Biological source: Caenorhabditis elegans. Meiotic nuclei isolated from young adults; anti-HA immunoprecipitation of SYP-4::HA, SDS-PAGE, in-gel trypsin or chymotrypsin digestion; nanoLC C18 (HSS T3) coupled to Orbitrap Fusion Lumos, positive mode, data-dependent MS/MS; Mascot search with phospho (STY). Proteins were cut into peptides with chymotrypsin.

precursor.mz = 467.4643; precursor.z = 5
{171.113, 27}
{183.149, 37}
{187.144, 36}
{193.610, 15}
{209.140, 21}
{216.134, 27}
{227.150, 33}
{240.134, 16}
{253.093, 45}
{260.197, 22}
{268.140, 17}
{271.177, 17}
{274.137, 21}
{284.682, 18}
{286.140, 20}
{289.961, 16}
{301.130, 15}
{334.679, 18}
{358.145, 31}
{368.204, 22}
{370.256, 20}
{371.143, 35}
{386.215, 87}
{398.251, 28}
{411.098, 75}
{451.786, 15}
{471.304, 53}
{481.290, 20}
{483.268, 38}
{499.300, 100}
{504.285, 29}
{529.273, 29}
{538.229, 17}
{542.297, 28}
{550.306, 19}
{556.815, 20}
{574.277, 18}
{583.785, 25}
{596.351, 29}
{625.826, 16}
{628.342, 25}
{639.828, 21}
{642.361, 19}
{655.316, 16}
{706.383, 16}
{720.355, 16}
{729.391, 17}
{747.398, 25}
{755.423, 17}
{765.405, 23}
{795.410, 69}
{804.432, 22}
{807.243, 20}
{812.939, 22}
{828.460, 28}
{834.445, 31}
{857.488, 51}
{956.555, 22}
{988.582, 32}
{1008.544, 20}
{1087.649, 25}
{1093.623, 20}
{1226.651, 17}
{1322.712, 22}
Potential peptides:
1. TQRLPLDGIDHVSIRGDLSKL: good
Modified residues: none
Intensity explained: 32%
Bond coverage: 8 of 20
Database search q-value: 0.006
Source protein: Galectin (lec-5, G5EFI4)
Location: 152-172
Organism: Caenorhabditis elegans
Order taken from the database: T1-R3, G8-H11, S13-S19, K20-L21
Explained peaks:
b3(2+): 193.610
y2: 260.197
int LDG: 286.140
b3-18: 368.204
b3: 386.215
int QRL: 398.251
a4: 471.304
b4-18: 481.290
b4: 499.300
y15(3+): 542.297
b5: 596.351
y14(2+): 755.423
y15-17(2+): 804.432
y15(2+): 812.939
y9: 988.582
y10: 1087.649
y12-17: 1322.712